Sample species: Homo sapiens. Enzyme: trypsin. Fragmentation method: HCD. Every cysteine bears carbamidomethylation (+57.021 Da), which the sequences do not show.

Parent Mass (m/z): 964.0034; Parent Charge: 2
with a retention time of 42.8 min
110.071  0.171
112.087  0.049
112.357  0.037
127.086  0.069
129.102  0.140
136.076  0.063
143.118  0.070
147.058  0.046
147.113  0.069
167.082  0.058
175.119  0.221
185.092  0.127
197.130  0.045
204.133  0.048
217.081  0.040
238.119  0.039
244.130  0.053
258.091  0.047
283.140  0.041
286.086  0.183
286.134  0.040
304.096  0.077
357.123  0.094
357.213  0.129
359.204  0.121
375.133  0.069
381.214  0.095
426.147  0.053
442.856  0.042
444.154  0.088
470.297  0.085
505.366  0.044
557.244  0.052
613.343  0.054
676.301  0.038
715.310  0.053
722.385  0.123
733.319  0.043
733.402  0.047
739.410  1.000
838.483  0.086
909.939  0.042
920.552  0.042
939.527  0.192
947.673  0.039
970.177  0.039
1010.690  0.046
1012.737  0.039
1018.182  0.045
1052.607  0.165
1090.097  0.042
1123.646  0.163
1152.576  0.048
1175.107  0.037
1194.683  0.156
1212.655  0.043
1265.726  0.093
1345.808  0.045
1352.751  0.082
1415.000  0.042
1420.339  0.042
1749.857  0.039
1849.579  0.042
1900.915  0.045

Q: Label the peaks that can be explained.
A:
112.087 → imm. R-NH3
167.082 → internal PS-H2O
175.119 → y1
185.092 → internal PS
197.130 → internal VP
286.086 → b2-H2O
304.096 → b2
357.123 → b3-H2O
357.213 → internal AAIT
359.204 → y3
375.133 → b3
381.214 → internal VPPS
444.154 → b4-H2O
557.244 → b5-H2O
715.310 → b7-H2O
722.385 → y7-NH3
733.319 → b7
739.410 → y7
838.483 → y8
939.527 → y9
1052.607 → y10
1123.646 → y11
1194.683 → y12
1265.726 → y13
1352.751 → y14

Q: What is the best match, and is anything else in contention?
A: [Carbamyl]-EMASLSAAAITVPPSVPSR
Reliability: secure
Next best: none in contention

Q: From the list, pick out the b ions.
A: b2, b3 and b7.